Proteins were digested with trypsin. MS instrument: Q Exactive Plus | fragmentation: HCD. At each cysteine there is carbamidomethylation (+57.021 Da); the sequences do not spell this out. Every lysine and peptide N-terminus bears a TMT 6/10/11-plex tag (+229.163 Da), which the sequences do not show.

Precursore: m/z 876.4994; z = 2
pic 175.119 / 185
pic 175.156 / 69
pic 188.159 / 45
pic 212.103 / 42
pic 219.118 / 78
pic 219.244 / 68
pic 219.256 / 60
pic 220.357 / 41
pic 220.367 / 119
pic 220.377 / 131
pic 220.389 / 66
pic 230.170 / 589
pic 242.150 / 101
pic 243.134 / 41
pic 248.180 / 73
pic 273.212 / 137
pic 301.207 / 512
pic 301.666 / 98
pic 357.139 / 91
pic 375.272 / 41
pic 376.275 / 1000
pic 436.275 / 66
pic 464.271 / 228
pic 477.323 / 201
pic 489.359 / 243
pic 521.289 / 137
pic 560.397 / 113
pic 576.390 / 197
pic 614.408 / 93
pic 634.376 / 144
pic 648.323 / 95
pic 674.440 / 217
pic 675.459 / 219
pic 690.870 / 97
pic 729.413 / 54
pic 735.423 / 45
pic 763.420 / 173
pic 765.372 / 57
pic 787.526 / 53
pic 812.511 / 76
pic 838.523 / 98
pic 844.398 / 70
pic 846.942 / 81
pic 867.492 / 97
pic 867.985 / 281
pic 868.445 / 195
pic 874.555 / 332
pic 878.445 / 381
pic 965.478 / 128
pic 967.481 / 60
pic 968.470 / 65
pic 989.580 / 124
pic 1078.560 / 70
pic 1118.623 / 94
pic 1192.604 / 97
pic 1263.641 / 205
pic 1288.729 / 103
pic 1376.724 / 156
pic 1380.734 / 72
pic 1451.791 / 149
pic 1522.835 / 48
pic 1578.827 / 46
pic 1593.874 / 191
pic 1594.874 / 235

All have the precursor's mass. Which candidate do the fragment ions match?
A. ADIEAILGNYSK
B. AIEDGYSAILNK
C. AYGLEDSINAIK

Answer: C (AYGLEDSINAIK).

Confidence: confident, 99%
Peaks accounted for:
230.170: tag ion
243.134: internal LE
273.212: a1
301.207: b1
376.275: y1
436.275: a2
464.271: b2
489.359: y2
521.289: b3
560.397: y3
634.376: b4
674.440: y4
735.423: a5
763.420: b5
787.526: y5
867.492: prec-18(2+)
867.985: prec-17(2+)
874.555: y6
878.445: b6
965.478: b7
989.580: y7
1078.560: b8
1118.623: y8
1192.604: b9
1263.641: b10
1288.729: y10
1376.724: b11
1451.791: y11